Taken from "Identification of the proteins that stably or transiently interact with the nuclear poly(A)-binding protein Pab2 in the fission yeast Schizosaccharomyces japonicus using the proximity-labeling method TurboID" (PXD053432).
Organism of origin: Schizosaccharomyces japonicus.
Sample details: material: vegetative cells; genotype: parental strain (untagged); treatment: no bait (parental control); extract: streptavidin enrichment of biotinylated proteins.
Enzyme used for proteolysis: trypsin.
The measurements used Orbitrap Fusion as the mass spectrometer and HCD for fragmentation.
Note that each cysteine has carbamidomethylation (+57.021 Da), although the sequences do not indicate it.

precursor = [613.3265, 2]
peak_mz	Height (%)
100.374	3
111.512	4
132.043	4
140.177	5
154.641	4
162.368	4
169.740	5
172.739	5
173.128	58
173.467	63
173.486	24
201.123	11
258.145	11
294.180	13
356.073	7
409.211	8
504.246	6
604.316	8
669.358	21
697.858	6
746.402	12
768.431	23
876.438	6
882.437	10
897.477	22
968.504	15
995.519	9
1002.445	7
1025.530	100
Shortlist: {"SLGAEVFLDFK": "99%"}
Modifications: none
Precursor mass error: -0.5 ppm
Intensity explained: 61%
Cleavages seen: 7 of 10
Protein match: alcohol dehydrogenase (SJAG_01414, B6K422)
Species: Schizosaccharomyces japonicus
Neutral mass: 1224.638 Da
Fragment assignments:
  294.180 y2
  409.211 y3
  669.358 y5
  768.431 y6
  897.477 y7
  968.504 y8
  1025.530 y9
  201.123 b2
  258.145 b3
  173.128 a2
  604.316 parent-H2O²⁺